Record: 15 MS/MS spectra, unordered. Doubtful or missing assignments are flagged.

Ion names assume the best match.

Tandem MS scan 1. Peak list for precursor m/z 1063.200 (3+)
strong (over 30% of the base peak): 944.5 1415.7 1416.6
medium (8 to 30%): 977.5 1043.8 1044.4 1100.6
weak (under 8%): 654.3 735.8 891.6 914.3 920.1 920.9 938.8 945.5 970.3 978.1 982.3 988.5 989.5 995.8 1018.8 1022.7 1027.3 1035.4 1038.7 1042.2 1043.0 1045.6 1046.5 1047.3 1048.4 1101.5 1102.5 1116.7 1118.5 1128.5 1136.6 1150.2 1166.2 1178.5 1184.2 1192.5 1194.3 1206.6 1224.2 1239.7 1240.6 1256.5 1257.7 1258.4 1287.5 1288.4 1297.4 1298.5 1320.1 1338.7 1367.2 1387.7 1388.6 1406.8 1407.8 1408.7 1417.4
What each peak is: y15^2 (891.6) | y16^2 (920.1) | y25^3 (944.5) | y26^3 (977.5) | b10 (988.5) | b10 M+1 (989.5) | y18^2 (1043.0) | y28^3 (1043.8) | y10 (1256.5) | b14-H2O (1387.7) | b14-H2O M+1 (1388.6) | y25^2 (1415.7)
Candidates, best first: {"GISVPGYEQGNFVGPTILTDVKPNMLC[Methylthio]YK selected as M+1": "fairly high, 90%"}
Modifications: methylthio (MMTS) blocking on C27 | Elemental formula: C143H224N34O42S3 | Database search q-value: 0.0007 | From protein: Probable methylmalonate-semialdehyde/malonate-semialdehyde dehydrogenase [acylating], mitochondrial (BEMITA_LOCUS11322, A0A9P0G2U4) | Location: 380-408

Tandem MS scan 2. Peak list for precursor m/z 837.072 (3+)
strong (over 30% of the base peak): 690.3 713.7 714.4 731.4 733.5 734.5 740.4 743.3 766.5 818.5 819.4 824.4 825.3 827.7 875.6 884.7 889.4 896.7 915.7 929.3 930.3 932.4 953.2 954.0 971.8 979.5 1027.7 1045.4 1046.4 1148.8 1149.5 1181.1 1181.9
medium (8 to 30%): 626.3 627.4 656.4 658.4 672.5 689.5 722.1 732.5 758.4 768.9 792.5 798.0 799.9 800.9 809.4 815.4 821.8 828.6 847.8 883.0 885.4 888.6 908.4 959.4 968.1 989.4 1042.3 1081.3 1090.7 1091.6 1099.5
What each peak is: y6 (656.4) | b6 (713.7) | b14^2 (733.5) | b7 (827.7) | b7 M+1 (828.6) | b16^2 (847.8) | y19^2 (971.8) | b20^2 (1027.7)
Candidates, best first: {"MSAYLFNNGPISVALDASAMSGYK selected as M+2": "medium, 75%", "VFC[Methylthio]ESQPMLPIGLSDIPGEAMVK selected as M+2": "very low, 10%", "MSAYLFNN[Deamidated]GPISVALDASAMSGYK selected as M+1": "very low, 5%"}

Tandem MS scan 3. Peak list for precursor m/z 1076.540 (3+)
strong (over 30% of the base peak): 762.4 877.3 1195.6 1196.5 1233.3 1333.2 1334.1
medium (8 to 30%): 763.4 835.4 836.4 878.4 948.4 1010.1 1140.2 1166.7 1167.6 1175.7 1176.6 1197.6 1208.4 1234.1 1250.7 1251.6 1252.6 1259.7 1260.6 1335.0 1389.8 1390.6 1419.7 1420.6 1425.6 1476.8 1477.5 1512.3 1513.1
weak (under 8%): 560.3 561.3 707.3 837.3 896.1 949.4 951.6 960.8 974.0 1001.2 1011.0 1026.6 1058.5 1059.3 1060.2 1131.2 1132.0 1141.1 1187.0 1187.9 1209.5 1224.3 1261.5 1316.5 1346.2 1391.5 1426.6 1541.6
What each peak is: y7 (762.4) | y7 M+1 (763.4) | y8 (877.3) | y8 M+1 (878.4) | b19^2 (896.1) | y9 (948.4) | y9 M+1 (949.4) | b20^2 (960.8) | b21-H2O^2 (1001.2) | b21^2 (1010.1) | y10-H2O (1059.3) | y10-H2O M+1 (1060.2) | b23^2 (1140.2) | b24-H2O^2 (1166.7) | b24^2 (1175.7) | y11 (1208.4) | y11 M+1 (1209.5) | b25^2 (1233.3) | a13 (1250.7) | b13-H2O (1260.6) | b27^2 (1346.2) | b28^2 (1419.7) | b29^2 (1476.8) | b30^2 (1512.3)
Candidates, best first: {"GHQVVQSGGSILDATVAAVEVMEADPEFNAGK selected as M+1": "fairly high, 85%"}
Modifications: none | Elemental formula: C138H220N38O49S | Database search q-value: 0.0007 | From protein: THAP-type domain-containing protein (BEMITA_LOCUS8958, A0A9P0AD89) | Location: 228-259

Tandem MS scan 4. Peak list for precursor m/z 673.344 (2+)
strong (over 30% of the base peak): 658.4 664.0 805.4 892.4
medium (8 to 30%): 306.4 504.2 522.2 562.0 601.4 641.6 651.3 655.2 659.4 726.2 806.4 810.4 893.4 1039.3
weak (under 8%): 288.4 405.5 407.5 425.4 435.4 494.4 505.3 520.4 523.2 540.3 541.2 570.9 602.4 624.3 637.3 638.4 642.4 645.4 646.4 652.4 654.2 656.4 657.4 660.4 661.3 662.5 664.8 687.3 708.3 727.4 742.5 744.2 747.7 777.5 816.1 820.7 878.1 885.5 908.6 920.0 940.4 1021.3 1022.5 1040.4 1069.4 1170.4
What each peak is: y2 or b3 (306.4) | y4 (504.2) | y4 M+1 (505.3) | b5-H2O (522.2) | b5-H2O M+1 (523.2) | b5 (540.3) | b5 M+1 (541.2) | y10-H2O^2 (562.0) | y5 (601.4) | y5 M+1 (602.4) | y6 (658.4) | y6 M+1 (659.4) | p-H2O^2 (664.0) | b6 (687.3) | b7-H2O (726.2) | b7-H2O M+1 (727.4) | b7 (744.2) | y7 (805.4) | y7 M+1 (806.4) | y8 (892.4) | y8 M+1 (893.4) | b9 (940.4) | y9 or b10 (1039.3) | b11 (1170.4)
Candidates, best first: {"FGTFSFGPVVMR selected as M+1": "high, 99%"}
Modifications: none | Elemental formula: C64H93N15O15S | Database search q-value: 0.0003 | From protein: Pentatricopeptide repeat-containing protein 2, mitochondrial (BEMITA_LOCUS13126, A0A9P0F763) | Location: 110-121

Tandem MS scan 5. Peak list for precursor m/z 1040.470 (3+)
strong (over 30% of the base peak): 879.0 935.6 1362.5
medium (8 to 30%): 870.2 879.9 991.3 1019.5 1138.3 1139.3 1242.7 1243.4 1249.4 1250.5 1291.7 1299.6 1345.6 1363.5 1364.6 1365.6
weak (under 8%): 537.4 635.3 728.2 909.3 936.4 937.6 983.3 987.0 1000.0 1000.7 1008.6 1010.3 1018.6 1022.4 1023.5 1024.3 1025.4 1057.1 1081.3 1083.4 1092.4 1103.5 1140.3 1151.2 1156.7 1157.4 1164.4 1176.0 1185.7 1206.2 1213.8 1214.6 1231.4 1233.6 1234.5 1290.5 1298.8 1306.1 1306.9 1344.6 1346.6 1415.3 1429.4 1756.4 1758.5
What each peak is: b5 (635.3) | y15-NH3^2 or y15-H2O^2 (870.2) | y15^2 (879.0) | y16^2 (935.6) | y17^2 (1000.0) | b19^2 (1019.5) | y18^2 (1057.1) | y9 (1081.3) | b11-NH3 (1103.5) | y10 (1138.3) | y10 M+1 (1139.3) | y20^2 (1156.7) | y22^2 (1213.8) | b12-H2O (1231.4) | y23^2 (1242.7) | b12 (1249.4) | b12 M+1 (1250.5) | b24^2 (1291.7) | b13-H2O (1344.6) | b13-NH3 (1345.6) | b13-NH3 M+1 (1346.6) | b13 (1362.5) | b13 M+1 (1363.5) | y12 (1415.3) | y15 (1756.4)
Candidates, best first: {"FFQVLGGGSLNELPDENYGGDDQEFENK selected as M+1": "fairly high, 90%", "FFQVLGGGSLN[Deamidated]ELPDENYGGDDQEFENK": "very low, 5%"}
Either deamidation, or the instrument picked a heavier isotope.
Modifications: none | Elemental formula: C137H196N34O50 | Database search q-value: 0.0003 | From protein: Gelsolin-like domain-containing protein (BEMITA_LOCUS9293, A0A9P0F3M5) | Location: 260-287

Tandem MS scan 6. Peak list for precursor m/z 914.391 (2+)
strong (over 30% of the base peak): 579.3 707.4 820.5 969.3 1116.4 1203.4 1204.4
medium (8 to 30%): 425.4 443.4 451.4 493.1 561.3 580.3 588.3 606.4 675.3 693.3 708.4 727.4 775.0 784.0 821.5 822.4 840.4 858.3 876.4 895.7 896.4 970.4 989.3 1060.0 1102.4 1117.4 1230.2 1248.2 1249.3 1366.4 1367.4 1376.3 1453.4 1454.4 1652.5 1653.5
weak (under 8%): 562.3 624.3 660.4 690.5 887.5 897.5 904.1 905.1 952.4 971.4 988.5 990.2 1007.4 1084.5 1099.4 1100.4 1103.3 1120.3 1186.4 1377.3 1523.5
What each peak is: y4-H2O (561.3) | y4 (579.3) | y4 M+1 (580.3) | b5 (624.3) | b6-H2O (693.3) | y5 (707.4) | y5 M+1 (708.4) | y11^2 (727.4) | y12^2 (784.0) | y6 (820.5) | y6 M+1 (821.5) | y13-H2O^2 or b7-H2O (840.4) | b7 (858.3) | y7-NH3 (952.4) | y7 (969.3) | y7 M+1 (970.4) | b8-H2O (989.3) | b8-H2O M+1 (990.2) | b8 (1007.4) | y8-NH3 (1099.4) | y8-NH3 M+1 (1100.4) | b9-H2O (1102.4) | b9-H2O M+1 (1103.3) | y8 (1116.4) | y8 M+1 (1117.4) | b9 (1120.3) | y9-NH3 (1186.4) | y9 (1203.4) | y9 M+1 (1204.4) | b10 (1248.2) | b10 M+1 (1249.3) | y10 (1366.4) | y10 M+1 (1367.4) | b11 (1376.3) | b11 M+1 (1377.3) | y11 (1453.4) | y11 M+1 (1454.4) | b12 (1523.5) | b13 (1652.5) | b13 M+1 (1653.5)
Candidates, best first: {"EMLSYSFC[Methylthio]LQQFER selected as M+1": "fairly high, 85%"}
Modifications: methylthio (MMTS) blocking on C8 | Elemental formula: C80H119N19O24S3 | From protein: SH3 domain-containing protein (BEMITA_LOCUS3371, A0A9P0CBB6) | Location: 650-663

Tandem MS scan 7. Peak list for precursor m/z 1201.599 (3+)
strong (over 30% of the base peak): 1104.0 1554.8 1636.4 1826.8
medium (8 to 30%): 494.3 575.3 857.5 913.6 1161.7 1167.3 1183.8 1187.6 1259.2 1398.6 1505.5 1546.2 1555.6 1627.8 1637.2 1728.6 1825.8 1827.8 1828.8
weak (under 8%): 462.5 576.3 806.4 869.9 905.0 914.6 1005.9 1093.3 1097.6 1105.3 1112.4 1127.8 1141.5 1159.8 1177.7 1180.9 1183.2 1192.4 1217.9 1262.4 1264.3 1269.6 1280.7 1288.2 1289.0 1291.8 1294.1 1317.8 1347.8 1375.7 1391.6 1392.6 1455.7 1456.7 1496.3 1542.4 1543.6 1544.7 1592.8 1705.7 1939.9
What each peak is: y4 (494.3) | y5-H2O (575.3) | y7 (806.4) | b17^2 (913.6) | b19^2 (1005.9) | y10 (1141.5) | b22^2 (1187.6) | y12 (1391.6) | b26^2 (1398.6) | b27^2 (1455.7) | b28-H2O^2 (1496.3) | b28^2 (1505.5) | b29-NH3^2 or b29-H2O^2 (1546.2) | b29^2 (1554.8) | b30^2 (1636.4) | y15 (1705.7) | b32^2 (1728.6) | b17 (1825.8)
Candidates, best first: {"NRFPNAIIASEEDAALLALNSYSDGYNVVYPSK selected as M+1": "fairly high, 90%"}
Modifications: none | Elemental formula: C161H245N41O53 | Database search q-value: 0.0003 | From protein: N-dimethylarginine dimethylaminohydrolase (BEMITA_LOCUS1352, A0A9P0EY38) | Location: 215-247

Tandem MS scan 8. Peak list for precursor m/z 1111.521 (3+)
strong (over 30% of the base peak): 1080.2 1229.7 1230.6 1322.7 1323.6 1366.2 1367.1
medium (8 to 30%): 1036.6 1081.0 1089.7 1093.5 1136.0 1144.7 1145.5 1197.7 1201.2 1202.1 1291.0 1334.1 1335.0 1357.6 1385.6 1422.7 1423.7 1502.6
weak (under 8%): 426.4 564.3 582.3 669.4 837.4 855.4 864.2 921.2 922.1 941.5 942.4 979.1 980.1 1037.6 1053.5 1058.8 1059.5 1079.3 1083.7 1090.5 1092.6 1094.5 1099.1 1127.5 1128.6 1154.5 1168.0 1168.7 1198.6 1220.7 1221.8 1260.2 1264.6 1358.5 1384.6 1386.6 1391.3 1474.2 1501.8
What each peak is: y4 (426.4) | y10^2 (564.3) | b7-H2O (582.3) | b8-H2O (669.4) | y15^2 (864.2) | y9 (941.5) | y9 M+1 (942.4) | y17^2 (979.1) | y18^2 (1036.6) | y19^2 (1080.2) | b21-H2O^2 (1093.5) | y10 (1127.5) | y10 M+1 (1128.6) | y20^2 (1144.7) | b12-H2O (1154.5) | y21^2 (1201.2) | y22^2 (1229.7) | y11 (1264.6) | y23^2 (1322.7) | y24^2 (1366.2) | y25^2 (1422.7) | y27^2 (1501.8)
Candidates, best first: {"GVGDGTISWGLESDDDM[Oxidation]TLTHWTGMIIGPPR selected as M+2": "high, 98%"}
Modifications: oxidation on M17 | Elemental formula: C144H220N38O49S2 | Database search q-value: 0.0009 | From protein: UBC core domain-containing protein (BEMITA_LOCUS909, A0A9N9ZZT9) | Location: 26-56

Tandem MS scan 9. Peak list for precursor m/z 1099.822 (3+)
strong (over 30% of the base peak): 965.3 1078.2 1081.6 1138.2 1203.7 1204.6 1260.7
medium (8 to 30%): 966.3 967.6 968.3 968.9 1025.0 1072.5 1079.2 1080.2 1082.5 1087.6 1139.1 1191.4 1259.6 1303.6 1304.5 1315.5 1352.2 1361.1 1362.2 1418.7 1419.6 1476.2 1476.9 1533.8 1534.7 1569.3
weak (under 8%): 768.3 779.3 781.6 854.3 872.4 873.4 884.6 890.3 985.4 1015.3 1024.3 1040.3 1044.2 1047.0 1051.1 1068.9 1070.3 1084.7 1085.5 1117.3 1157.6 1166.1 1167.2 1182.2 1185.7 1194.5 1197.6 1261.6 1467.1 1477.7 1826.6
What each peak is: y7 (779.3) | y9 (965.3) | y9 M+1 (966.3) | y18-H2O^2 (1015.3) | y18^2 (1024.3) | y19-H2O^2 (1072.5) | y10 (1078.2) | y10 M+1 (1079.2) | y19^2 (1081.6) | y20^2 (1138.2) | b21^2 (1166.1) | y11 (1191.4) | y21^2 (1203.7) | y23^2 (1303.6) | y12 (1304.5) | y24-H2O^2 (1352.2) | y24^2 (1361.1) | y25^2 (1418.7) | y26^2 (1476.2) | y27^2 (1533.8) | y28^2 (1569.3)
Candidates, best first: {"GTADDDDSIMLNIEEDEKLLLGEEDGDSEK selected as M+2": "high, 99%"}
Modifications: none | Elemental formula: C134H215N33O61S | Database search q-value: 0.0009 | From protein: SAFB-like transcription modulator (BEMITA_LOCUS8345, A0A9P0F598) | Location: 213-242

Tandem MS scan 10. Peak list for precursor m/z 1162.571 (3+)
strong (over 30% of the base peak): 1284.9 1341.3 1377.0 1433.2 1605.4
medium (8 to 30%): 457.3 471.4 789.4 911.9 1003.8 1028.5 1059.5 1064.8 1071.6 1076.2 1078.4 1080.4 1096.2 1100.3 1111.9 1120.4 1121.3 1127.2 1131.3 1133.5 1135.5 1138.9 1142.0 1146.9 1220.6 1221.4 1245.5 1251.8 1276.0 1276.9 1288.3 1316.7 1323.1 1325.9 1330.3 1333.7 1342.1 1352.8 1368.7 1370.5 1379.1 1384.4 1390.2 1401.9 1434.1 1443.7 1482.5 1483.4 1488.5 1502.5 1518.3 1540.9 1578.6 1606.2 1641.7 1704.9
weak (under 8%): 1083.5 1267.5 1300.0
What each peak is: y14^2 (789.4) | b10-NH3 (1028.5) | y20^2 (1120.4) | y22^2 (1220.6) | b12 (1245.5) | y23^2 (1284.9) | b25-H2O^2 (1333.7) | y24^2 (1341.3) | y25^2 (1377.0) | b26-H2O^2 (1390.2) | y26^2 (1433.2) | b14-H2O (1443.7) | y28^2 (1518.3) | y30^2 (1605.4)
Candidates, best first: {"FQSSAVLALQEASEAYLVGLFEDTNLC[Methylthio]AIHAK selected as M+1": "medium, 75%", "FQ[Deamidated]SSAVLALQEASEAYLVGLFEDTNLC[Methylthio]AIHAK": "very low, 15%"}
From protein: Histone H3 (BEMITA_LOCUS10209, A0A9P0AHC9) | Location: 85-116

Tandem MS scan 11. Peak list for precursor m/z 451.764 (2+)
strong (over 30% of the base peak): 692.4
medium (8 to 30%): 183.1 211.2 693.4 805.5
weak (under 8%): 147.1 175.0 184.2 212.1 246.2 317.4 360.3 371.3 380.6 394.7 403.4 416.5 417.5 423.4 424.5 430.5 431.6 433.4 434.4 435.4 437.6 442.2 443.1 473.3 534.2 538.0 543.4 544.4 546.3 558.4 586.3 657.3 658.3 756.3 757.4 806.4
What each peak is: a2 (183.1) | b2 (211.2) | y2 (246.2) | y3 (317.4) | b3 (360.3) | b4 (473.3) | y5 (543.4) | y5 M+1 (544.4) | b5 (586.3) | b6 (657.3) | b6 M+1 (658.3) | y6 (692.4) | y6 M+1 (693.4) | b7 (756.3) | b7 M+1 (757.4) | y7 (805.5) | y7 M+1 (806.4)
Candidates, best first: {"PLC[Methylthio]LLAVK": "high, 99%"}
Modifications: methylthio (MMTS) blocking on C3 | Elemental formula: C41H75N9O9S2 | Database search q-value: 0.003 | From protein: Saposin (BEMITA_LOCUS640, A0A9N9ZWN8) | Location: 545-552

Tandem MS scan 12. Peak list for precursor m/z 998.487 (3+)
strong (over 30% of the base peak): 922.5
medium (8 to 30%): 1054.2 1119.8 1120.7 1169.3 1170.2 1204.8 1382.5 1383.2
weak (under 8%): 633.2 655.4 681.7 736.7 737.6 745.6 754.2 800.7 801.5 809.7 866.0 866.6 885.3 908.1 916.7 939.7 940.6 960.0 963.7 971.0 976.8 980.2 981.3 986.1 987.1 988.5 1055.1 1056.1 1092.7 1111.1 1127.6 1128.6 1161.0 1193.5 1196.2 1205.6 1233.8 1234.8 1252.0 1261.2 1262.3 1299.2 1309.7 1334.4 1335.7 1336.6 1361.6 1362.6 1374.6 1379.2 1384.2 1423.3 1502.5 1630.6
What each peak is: y12^2 (633.2) | y13^2 (681.7) | y19^2 (1054.2) | y20^2 (1119.8) | y11 (1127.6) | y11 M+1 (1128.6) | y21^2 (1169.3) | y22^2 (1204.8) | y24^2 (1335.7)
Candidates, best first: {"M[Oxidation]SSC[Methylthio]LAVMDNFLQQPHPVLASTVIAEK selected as M+2": "high, 99%"}
Modifications: oxidation on M1 and methylthio (MMTS) blocking on C4 | Elemental formula: C129H211N33O40S4 | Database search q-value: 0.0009

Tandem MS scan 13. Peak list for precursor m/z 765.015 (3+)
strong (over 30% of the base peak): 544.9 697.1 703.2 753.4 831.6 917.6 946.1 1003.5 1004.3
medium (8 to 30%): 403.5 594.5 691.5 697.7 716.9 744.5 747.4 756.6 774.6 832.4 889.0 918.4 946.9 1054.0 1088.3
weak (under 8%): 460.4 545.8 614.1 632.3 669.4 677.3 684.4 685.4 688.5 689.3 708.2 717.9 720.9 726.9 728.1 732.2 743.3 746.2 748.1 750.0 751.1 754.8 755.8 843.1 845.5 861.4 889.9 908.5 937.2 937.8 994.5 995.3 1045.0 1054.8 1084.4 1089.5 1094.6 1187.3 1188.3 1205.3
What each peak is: y6^2 (403.5) | b5 (460.4) | b12-H2O^2 or y9^2 (544.9) | b13-H2O^2 or y10^2 (594.5) | b7 (632.3) | y5 (677.3) | y12^2 (688.5) | y20^3 (703.2) | y13^2 (716.9) | b8 (746.2) | y14^2 (774.6) | y15^2 (831.6) | b9 (861.4) | y16^2 (889.0) | y17^2 (917.6) | y18^2 (946.1) | y19^2 (1003.5) | y20^2 (1054.0) | b12-H2O or y9 (1088.3)
Candidates, best first: {"DATDGGDNN[Deamidated]GGMVPADKNFLQR": "high, 98%"}
Modifications: deamidation on N9 | Elemental formula: C93H145N29O37S | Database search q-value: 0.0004

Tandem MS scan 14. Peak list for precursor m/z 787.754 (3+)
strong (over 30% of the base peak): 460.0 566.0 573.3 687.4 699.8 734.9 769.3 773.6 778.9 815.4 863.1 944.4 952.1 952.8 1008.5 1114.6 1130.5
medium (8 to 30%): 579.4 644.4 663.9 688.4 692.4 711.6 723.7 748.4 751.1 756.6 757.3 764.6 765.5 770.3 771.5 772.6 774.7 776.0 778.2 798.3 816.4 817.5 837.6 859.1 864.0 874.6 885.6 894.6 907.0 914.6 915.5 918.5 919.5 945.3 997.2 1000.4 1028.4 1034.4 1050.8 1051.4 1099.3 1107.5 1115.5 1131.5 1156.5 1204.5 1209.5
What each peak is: y5 (573.3) | b6 (644.4) | y13^2 (663.9) | y6 (687.4) | y6 M+1 (688.4) | b15^2 (773.6) | y7-NH3 (798.3) | y7 (815.4) | y7 M+1 (816.4) | b16^2 (837.6) | y16^2 (859.1) | b17-H2O^2 (885.6) | b17^2 (894.6) | y8 (914.6) | y9 (1028.4) | b9 (1034.4) | b21^2 (1107.5) | y11 (1156.5) | b11 (1204.5)
Candidates, best first: {"SKDSIIYNIGIGANVQNPSELK selected as M+1": "high, 99%"}
Modifications: none | Elemental formula: C103H170N28O35 | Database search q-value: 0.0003 | From protein: Peroxisomal multifunctional enzyme type 2 (BEMITA_LOCUS10599, A0A9P0AFH4) | Location: 325-346

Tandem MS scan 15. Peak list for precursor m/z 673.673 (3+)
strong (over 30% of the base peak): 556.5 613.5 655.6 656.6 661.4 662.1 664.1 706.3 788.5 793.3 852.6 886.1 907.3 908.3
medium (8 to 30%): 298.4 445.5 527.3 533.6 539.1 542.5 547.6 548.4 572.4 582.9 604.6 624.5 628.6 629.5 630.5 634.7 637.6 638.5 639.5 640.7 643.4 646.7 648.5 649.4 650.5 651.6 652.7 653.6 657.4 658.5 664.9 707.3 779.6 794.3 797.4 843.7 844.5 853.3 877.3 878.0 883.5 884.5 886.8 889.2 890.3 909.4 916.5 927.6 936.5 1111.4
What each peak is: b10^2 (556.5) | b11^2 (613.5) | y13^2 (646.7) | y6 (649.4) | b12^2 (656.6) | y7 (706.3) | y7 M+1 (707.3) | y16^2 (788.5) | y8 (793.3) | y8 M+1 (794.3) | y17^2 (852.6) | b17^2 (886.1) | y9 (907.3) | y9 M+1 (908.3) | y18^2 (916.5) | b18-H2O^2 (927.6) | b18^2 (936.5) | b10 (1111.4)
Candidates, best first: {"WKKPGETNGINSGSANETK selected as M+1": "high, 99%"}
Modifications: none | Elemental formula: C85H136N26O31 | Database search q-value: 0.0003 | From protein: protein-serine/threonine phosphatase (BEMITA_LOCUS12674, A0A9P0ALW5) | Location: 616-634

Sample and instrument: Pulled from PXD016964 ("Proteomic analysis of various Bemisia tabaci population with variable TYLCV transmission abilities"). The sample was taken from Bemisia tabaci. Adults ground in liquid nitrogen, TCA-acetone precipitation, urea solubilisation, DTT reduction, MMTS blocking, trypsin digestion, SPE desalting; nanoLC C18 on LTQ Orbitrap Velos, top-10 DDA, triplicate injections with blanks. Sample details: material: whole adult insects; medium: cotton seedlings. Digestion was done with trypsin. The instrument in this experiment was LTQ Orbitrap Velos. Low-resolution MS/MS; allow 0.5 m/z on fragment masses.